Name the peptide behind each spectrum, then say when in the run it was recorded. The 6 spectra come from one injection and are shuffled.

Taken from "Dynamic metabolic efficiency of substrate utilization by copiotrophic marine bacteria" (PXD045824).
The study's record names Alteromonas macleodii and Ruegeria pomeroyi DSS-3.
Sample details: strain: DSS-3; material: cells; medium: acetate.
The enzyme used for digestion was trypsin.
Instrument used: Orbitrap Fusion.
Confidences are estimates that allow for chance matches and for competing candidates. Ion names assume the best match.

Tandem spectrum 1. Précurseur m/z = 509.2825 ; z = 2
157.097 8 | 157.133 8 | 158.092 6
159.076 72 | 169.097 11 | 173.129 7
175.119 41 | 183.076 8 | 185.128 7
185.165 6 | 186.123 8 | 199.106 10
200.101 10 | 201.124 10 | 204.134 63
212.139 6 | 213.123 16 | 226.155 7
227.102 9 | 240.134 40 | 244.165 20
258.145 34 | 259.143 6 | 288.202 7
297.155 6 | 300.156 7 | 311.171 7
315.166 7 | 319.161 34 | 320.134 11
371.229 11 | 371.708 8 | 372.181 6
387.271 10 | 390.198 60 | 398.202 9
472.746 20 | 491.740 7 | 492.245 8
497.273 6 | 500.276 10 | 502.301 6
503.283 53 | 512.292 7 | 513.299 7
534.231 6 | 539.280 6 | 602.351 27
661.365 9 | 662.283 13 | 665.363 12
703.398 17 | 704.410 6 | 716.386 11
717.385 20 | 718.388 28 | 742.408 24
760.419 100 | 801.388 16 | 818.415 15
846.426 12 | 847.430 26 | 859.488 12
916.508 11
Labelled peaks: y2 +GK at 204.134 | y3 +D at 319.161 | y4 +A at 390.198 | y5 +I at 503.283 | y6 +V at 602.351 | y7 +T at 703.398 | y8 +G at 760.419 | y9 +V at 859.488 | y10 +G at 916.508 | b2 +TG at 159.076 | b3 +V at 258.145 | b4 +G at 315.166 | y2-H2O at 186.123 | y8-H2O at 742.408 | y8-H2O^2 at 371.708 | b3-H2O at 240.134 | b4-H2O at 297.155 | b5-H2O at 398.202 | b6-H2O at 497.273 | parent-H2O^2 at 500.276 | GV internal at 157.097 | IA-CO internal at 157.133 | TV-CO internal at 173.129 | IA internal at 185.128 | TV internal at 201.124 | IAD internal at 300.156 | GTVI internal at 371.229
Sequences that fit:
  TGVGTVIADGK	0.99
tR = 54.6 min

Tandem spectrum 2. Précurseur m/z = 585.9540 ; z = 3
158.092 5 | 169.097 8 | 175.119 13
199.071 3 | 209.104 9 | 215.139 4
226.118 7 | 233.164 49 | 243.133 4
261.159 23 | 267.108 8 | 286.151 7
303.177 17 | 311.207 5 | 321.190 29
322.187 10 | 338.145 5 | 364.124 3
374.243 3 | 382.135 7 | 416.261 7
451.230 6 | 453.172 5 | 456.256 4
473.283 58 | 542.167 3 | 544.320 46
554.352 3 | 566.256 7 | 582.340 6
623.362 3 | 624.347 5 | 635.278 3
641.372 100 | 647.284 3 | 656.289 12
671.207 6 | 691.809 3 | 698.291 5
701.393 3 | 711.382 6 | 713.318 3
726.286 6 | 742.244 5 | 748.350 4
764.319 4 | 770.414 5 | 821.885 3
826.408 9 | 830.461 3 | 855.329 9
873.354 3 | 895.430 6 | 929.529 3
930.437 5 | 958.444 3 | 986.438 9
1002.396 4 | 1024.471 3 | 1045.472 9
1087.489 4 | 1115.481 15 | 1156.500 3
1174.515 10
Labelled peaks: y1 +R at 175.119 | y3 +GA at 303.177 | y4 +L at 416.261 | y5 +G at 473.283 | y6 +A at 544.320 | y7 +P at 641.372 | y7^2 at 321.190 | y8 +E at 770.414 | y9 +C(cam) at 930.437 | y10 +D at 1045.472 | y11 +E at 1174.515 | y12^2 +H at 656.289 | y13^2 +A at 691.809 | y14^2 +L at 748.350 | y15^2 +F at 821.885 | b2 +LF at 261.159 | b3 +L at 374.243 | b5 +AH at 582.340 | b6 +E at 711.382 | b7 +D at 826.408 | b8 +C(cam) at 986.438 | b9 +E at 1115.481 | y1-NH3 at 158.092 | y3-NH3 at 286.151 | y5-NH3 at 456.256 | y7-NH3 at 624.347 | y11-H2O at 1156.500 | y12-H2O^2 at 647.284 | a2 at 233.164 | a8 at 958.444 | a9 at 1087.489 | PA internal at 169.097 | AH internal at 209.104 | PAG internal at 226.118 | HE internal at 267.108 | LAH internal at 322.187 | AHE internal at 338.145 | HED-H2O internal at 364.124 | HED internal at 382.135 | LAHE internal at 451.230 | AHED internal at 453.172 | HEDC(cam) internal at 542.167
Sequences that fit:
  LFLAHEDC(cam)EPAGLGAR	0.99
tR = 76.6 min

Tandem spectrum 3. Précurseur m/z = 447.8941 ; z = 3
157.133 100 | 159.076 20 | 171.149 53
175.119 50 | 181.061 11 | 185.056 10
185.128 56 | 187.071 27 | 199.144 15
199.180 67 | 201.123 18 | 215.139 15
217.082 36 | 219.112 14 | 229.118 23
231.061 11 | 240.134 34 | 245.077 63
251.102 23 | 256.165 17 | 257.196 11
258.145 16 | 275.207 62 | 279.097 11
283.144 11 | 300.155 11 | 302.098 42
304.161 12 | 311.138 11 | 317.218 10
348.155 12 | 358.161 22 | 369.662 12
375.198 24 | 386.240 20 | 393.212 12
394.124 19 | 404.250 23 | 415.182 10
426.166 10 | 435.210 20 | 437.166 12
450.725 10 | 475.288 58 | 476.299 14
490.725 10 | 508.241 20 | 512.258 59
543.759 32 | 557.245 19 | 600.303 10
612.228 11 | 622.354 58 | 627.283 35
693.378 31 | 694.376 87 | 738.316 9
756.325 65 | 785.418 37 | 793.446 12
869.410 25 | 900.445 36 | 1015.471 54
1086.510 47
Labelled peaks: y2 +KK at 275.207 | y3 +E at 404.250 | y4 +A at 475.288 | y5 +F at 622.354 | y6 +Y at 785.418 | y6^2 at 393.212 | y7 +D at 900.445 | y7^2 at 450.725 | y8 +D at 1015.471 | y8^2 at 508.241 | y9 +A at 1086.510 | y9^2 at 543.759 | y10^2 +L at 600.303 | b3 +AAL at 256.165 | y2-H2O at 257.196 | y3-H2O at 386.240 | LAD internal at 300.155 | ADD internal at 302.098 | FAE internal at 348.155 | DDY internal at 394.124 | LADD internal at 415.182 | DYF internal at 426.166
Sequences that fit:
  AALADDYFAEKK	0.99
Likely also present: LLDEIEDHAER (3+), giving y1 at 175.119 | y2 at 304.161 | y3 at 375.198 | y4 at 512.258 | y5 at 627.283 | y6 at 756.325 | y7 at 869.410
tR = 65.5 min

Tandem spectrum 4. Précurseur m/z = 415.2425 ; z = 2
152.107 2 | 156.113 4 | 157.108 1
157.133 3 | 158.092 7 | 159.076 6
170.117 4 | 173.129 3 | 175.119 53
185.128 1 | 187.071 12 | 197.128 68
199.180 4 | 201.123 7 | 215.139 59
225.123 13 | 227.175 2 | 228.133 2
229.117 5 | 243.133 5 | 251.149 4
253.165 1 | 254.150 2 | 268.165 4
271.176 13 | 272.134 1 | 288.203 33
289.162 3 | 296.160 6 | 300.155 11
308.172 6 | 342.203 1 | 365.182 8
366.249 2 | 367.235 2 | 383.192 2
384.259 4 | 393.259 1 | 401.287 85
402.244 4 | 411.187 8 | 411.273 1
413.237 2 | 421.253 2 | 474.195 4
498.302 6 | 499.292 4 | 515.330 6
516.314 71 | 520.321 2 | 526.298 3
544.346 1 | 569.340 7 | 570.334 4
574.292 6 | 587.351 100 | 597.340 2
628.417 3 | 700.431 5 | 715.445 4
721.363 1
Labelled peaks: y1 +R at 175.119 | y2 +L at 288.203 | y3 +L at 401.287 | y4 +D at 516.314 | y5 +A at 587.351 | y6 +L at 700.431 | b2 +EL at 243.133 | y1-H2O at 157.108 | y1-NH3 at 158.092 | y2-NH3 at 271.176 | y3-NH3 at 384.259 | y4-H2O at 498.302 | y4-NH3 at 499.292 | y5-H2O at 569.340 | b2-H2O at 225.123 | b3-H2O at 296.160 | b4-H2O at 411.187 | a2 at 215.139 | LA-CO internal at 157.133 | AD-CO internal at 159.076 | LA internal at 185.128 | AD internal at 187.071 | LL-CO internal at 199.180 | DL-CO internal at 201.123 | LL internal at 227.175 | DL internal at 229.117 | LAD internal at 300.155 | DLL internal at 342.203 | LADL internal at 413.237
Sequences that fit:
  ELADLLR	0.85
  EIADLLR	0.15
Leucine and isoleucine cannot be told apart here.
tR = 85.9 min

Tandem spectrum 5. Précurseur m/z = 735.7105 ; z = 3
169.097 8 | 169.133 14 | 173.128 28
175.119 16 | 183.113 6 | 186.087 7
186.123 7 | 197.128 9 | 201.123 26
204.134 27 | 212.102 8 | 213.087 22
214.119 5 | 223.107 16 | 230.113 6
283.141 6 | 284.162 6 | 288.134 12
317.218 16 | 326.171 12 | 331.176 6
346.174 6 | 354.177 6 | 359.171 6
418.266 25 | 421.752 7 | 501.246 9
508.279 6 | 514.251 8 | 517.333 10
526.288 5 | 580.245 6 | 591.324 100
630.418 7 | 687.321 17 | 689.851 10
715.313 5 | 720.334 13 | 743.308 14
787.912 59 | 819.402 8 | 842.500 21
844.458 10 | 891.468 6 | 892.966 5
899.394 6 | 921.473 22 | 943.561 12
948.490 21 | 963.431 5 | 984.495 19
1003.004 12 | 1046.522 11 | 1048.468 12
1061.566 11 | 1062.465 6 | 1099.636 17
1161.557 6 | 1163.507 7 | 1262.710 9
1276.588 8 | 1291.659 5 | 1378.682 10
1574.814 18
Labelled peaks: y2 +GK at 204.134 | y3 +L at 317.218 | y4 +T at 418.266 | y5 +V at 517.333 | y6 +I at 630.418 | y8 +PD at 842.500 | y8^2 at 421.752 | y11 +GVT at 1099.636 | y17^2 at 892.966 | y18^2 +G at 921.473 | y19^2 +Y at 1003.004 | y20^2 +S at 1046.522 | b2 +LS at 201.123 | b11 at 1163.507 | y2-H2O at 186.123 | b2-H2O at 183.113 | b3-H2O at 346.174 | a2 at 173.128 | GGA internal at 186.087 | PDI internal at 326.171 | PDIVT internal at 526.288
Sequences that fit:
  LSYGGAQEHYGVTPDIVTLGK	0.99
Likely also present: AAAGTFIPVSTELGGKDPGYVR (3+), giving y1 at 175.119 | b3 at 214.119 | y5 at 591.324 | y8 at 891.468 | y9 at 948.490 | y12 at 1291.659 | y15 at 1574.814
tR = 91.3 min

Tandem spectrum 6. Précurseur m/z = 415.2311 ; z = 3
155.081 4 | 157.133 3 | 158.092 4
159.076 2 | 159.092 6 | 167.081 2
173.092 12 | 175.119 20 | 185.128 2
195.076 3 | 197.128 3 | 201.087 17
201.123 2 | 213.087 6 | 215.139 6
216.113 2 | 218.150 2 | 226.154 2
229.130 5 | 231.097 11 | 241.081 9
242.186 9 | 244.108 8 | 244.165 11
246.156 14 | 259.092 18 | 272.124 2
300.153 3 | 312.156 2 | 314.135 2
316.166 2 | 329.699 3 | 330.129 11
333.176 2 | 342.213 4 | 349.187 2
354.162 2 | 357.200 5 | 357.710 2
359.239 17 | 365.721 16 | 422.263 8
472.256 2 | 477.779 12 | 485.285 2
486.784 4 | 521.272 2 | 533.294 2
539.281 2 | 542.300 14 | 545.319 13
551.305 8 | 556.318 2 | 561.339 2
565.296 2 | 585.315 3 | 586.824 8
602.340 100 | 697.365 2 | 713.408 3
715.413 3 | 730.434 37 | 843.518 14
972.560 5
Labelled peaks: y1 +R at 175.119 | y2 +A at 246.156 | y3 +L at 359.239 | y4 +W at 545.319 | y5 +G at 602.340 | y6 +K at 730.434 | y6^2 at 365.721 | y7 +L at 843.518 | y7^2 at 422.263 | y8 +E at 972.560 | y8^2 at 486.784 | y9^2 +E at 551.305 | y10^2 +A at 586.824 | b3 +AAE at 272.124 | y1-NH3 at 158.092 | y2-NH3 at 229.130 | y3-NH3 at 342.213 | y5-NH3 at 585.315 | y6-NH3 at 713.408 | y8-H2O^2 at 477.779 | y9-H2O^2 at 542.300 | LA-CO internal at 157.133 | AE-CO internal at 173.092 | LA internal at 185.128 | AE internal at 201.087 | GW-CO internal at 216.113 | EE-CO internal at 231.097 | EE-H2O internal at 241.081 | LK internal at 242.186 | GW internal at 244.108 | EE internal at 259.092 | AEE internal at 330.129 | LKGW internal at 485.285 | Imm-W at 159.092
Sequences that fit:
  AAEELKGWLAR	0.99
tR = 78.8 min